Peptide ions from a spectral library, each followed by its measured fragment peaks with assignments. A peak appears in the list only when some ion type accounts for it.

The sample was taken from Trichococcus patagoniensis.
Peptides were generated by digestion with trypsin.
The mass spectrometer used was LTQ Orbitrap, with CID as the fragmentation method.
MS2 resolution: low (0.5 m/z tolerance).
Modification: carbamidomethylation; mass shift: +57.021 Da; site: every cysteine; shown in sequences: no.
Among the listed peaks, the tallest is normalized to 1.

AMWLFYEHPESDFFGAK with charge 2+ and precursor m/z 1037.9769
388.8,0.066 b3
569.1,0.138 y5
649.3,0.061 b5
771.1,0.074 y7
787.6,0.108 y13++
913.1,0.046 a7
937.0,0.415 y15++
941.3,0.343 b7
964.7,0.065 b16++
997.3,1.000 y9
998.4,0.211 y9 isotope
1050.2,0.191 a8
1078.2,0.648 b8
1079.3,0.247 b8 isotope
1134.3,0.509 y10
1135.4,0.139 y10 isotope
1263.2,0.481 y11
1264.4,0.156 y11 isotope
1426.4,0.656 y12
1427.5,0.255 y12 isotope
1488.5,0.044 b12-H2O
1506.4,0.303 b12
1507.5,0.124 b12 isotope
1573.5,0.373 y13
1574.5,0.182 y13 isotope
Match probability: 0.99

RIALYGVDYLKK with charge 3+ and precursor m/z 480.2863
147.1,0.080 y1
276.2,0.130 y4++
333.6,0.170 y5++
337.7,0.100 b6++
341.1,0.145 b3
383.4,0.124 y6++
388.2,0.051 y3
411.6,0.292 y7++
454.3,0.997 b4
455.3,0.111 b4 isotope
493.3,0.104 y8++
551.3,0.213 y4
552.3,0.039 y4 isotope
617.4,0.302 b5
618.5,0.117 b5 isotope
641.7,0.030 y11++
666.3,0.764 y5
667.3,0.069 y5 isotope
674.3,1.000 b6
675.4,0.052 b6 isotope
765.3,0.113 y6
773.3,0.223 b7
822.4,0.414 y7
823.6,0.056 y7 isotope
888.4,0.167 b8
Match probability: 0.99